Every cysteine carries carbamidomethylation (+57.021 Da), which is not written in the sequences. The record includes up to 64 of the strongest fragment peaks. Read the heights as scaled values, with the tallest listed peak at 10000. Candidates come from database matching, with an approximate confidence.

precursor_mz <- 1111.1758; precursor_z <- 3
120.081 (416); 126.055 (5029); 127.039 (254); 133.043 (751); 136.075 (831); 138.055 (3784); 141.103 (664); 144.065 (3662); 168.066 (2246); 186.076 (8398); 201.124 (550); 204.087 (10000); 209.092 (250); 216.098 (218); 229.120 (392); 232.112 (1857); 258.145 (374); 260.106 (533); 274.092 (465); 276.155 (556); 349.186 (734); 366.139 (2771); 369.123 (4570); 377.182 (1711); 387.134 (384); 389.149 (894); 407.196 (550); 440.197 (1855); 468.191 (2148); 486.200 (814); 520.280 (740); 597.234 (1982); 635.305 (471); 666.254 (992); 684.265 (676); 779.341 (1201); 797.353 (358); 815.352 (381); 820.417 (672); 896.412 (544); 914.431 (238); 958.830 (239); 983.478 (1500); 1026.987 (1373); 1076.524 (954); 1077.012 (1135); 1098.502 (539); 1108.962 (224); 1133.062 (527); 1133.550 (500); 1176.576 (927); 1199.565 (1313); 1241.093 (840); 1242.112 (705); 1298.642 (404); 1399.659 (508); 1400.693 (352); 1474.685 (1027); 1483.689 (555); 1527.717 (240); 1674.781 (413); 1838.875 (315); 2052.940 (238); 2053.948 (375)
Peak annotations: 276.155 y2 +EK; 407.196 y3 +M; 520.280 y4 +L; 635.305 y5 +D; 820.417 y7 +GK; 983.478 y8 +Y; 1098.502 y9 +D; 1199.565 y10 +T; 1298.642 y11 +V; 1399.659 y12 +T; 1527.717 y13 +Q; 1674.781 y14 +F; 2052.940 y17 +SQY; 1026.987 y17++; 1076.524 y18++ +V; 1133.062 y19++ +L; 1176.576 y20++ +S; 1241.093 y21++ +E; 387.134 b3 +EPC; 486.200 b4 +V; 815.352 b7 +ESL; 914.431 b8 +V; 258.145 y2-H2O; 209.092 b2-H2O; 369.123 b3-H2O; 468.191 b4-H2O; 597.234 b5-H2O; 684.265 b6-H2O; 797.353 b7-H2O; 896.412 b8-H2O; 138.055 HexNAc fragment; 144.065 HexNAc fragment; 168.066 HexNAc-2H2O; 186.076 HexNAc-H2O; 204.087 HexNAc; 366.139 HexHexNAc; 1483.689 Y0++; 201.124 internal SL; 216.098 internal SQ; 232.112 internal CV-CO; 260.106 internal CV; 349.186 internal YGK; 377.182 internal FQT; 389.149 internal CVE; 120.081 imm. F; 133.043 imm. C(cam); 136.075 imm. Y; 2053.948 y17 isotope
Possible sequences:
1) EPCVESLVSQYFQTVTDYGKDLMEK with O-linked sugar of composition HexNAc1Hex1 (+365.132 Da); the site is not settled: good, 90%

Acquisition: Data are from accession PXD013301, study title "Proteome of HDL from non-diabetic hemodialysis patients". Origin (species): Homo sapiens. Sample details: material: HDL from plasma; clinical group: hemodialysis, non-diabetic. Enzyme used for proteolysis: trypsin. Spectra from Q Exactive.